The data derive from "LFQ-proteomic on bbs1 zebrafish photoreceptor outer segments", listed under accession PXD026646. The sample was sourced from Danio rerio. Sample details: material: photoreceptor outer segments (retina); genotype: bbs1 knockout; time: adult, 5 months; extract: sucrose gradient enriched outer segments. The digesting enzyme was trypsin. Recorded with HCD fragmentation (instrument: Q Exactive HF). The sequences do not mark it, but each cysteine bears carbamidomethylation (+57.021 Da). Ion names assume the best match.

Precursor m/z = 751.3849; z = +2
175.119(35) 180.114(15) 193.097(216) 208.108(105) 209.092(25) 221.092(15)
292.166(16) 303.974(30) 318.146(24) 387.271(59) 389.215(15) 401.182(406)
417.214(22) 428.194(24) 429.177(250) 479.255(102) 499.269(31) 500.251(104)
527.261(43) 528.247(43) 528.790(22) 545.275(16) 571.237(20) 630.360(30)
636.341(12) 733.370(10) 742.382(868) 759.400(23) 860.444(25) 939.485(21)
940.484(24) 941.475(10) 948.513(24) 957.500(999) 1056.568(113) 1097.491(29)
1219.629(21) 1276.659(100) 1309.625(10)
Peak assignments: 175.119: y1 | 387.271: y3 | 630.360: y5 | 759.400: y6 | 860.444: y7 | 957.500: y8 | 479.255: y8^2 | 1056.568: y9 | 528.790: y9^2 | 1219.629: y10 | 1276.659: y11 | 545.275: b5 | 939.485: y8-H2O | 940.484: y8-NH3 | 208.108: b2-H2O | 209.092: b2-NH3 | 428.194: b4-H2O | 429.177: b4-NH3 | 527.261: b5-H2O | 528.247: b5-NH3 | 1097.491: b10-H2O | 1309.625: b12-H2O | 742.382: precursor-H2O^2 | 193.097: GY-CO internal | 221.092: GY internal | 318.146: PGY internal | 417.214: PGYV internal | 571.237: PTEQD internal
Assignment: QPGYVPTEQDVLR (very strong)
Formula: C66H104N18O22
Calculated mass: 1500.7573 Da
Matched intensity: 83%
Bonds covered: 9 of 12
Protein match: Guanine nucleotide-binding protein (G protein), alpha transducing activity polypeptide 1 (gnat1, Q90WX6)
Residues: 160-172
Protein's organism: Danio rerio
Precursor neutral mass: 1500.755 Da
Peptide ends: one end was not made by the enzyme
Order not shown by the fragments: Q1-P2, Q9-D10, V11-L12